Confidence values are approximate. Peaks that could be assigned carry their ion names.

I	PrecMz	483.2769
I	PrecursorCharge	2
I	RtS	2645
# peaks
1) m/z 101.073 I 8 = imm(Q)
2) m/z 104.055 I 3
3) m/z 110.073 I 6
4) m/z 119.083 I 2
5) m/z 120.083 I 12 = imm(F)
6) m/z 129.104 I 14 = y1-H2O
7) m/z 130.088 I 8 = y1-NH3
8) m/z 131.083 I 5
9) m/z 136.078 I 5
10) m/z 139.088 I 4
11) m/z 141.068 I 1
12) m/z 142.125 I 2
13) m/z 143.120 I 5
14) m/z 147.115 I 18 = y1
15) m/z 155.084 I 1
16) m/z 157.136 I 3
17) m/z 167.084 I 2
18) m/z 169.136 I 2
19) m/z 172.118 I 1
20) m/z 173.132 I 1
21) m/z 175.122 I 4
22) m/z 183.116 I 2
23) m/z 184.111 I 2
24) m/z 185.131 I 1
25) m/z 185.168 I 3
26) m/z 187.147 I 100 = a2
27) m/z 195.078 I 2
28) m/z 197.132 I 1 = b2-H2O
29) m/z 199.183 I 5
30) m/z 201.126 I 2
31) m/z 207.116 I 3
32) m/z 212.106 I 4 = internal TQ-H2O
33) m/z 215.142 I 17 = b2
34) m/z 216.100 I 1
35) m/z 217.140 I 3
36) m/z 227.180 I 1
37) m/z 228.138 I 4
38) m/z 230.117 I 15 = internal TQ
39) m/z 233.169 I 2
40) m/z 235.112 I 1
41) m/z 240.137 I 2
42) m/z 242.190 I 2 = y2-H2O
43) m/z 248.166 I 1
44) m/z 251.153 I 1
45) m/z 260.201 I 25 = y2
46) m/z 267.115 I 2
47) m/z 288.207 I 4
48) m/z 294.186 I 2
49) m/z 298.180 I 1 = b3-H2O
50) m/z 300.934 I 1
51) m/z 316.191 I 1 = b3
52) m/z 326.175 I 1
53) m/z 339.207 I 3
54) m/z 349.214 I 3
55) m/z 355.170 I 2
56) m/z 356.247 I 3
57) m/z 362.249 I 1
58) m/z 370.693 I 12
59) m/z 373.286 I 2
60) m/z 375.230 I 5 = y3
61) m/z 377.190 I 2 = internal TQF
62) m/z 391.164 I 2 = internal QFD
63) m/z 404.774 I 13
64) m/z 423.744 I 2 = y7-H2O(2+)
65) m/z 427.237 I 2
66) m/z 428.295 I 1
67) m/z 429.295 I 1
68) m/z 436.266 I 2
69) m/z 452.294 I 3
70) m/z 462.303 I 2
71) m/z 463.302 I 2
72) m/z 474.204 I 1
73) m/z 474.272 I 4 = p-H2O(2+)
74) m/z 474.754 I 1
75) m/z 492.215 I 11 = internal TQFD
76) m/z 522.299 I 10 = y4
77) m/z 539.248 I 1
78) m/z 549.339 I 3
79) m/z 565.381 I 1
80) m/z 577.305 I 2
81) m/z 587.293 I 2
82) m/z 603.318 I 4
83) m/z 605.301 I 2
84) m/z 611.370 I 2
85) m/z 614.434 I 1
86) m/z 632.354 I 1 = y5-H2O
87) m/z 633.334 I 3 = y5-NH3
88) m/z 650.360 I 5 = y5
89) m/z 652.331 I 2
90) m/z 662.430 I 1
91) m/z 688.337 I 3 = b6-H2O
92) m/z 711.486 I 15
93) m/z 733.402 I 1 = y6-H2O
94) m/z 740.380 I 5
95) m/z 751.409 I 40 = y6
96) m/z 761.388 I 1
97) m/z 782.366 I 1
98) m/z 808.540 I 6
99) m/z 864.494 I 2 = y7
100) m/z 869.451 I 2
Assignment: TLTQFDIK (0.99)
Matched intensity: 61%; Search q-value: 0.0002; Observed mass: 964.539 Da; Order not shown by the fragments: none

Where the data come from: Recorded for this sample: material: bacterial cells; medium: meat simulation medium; time: exponential growth phase. For digestion, trypsin was used. Instrument and fragmentation method: Q Exactive HF-X, HCD.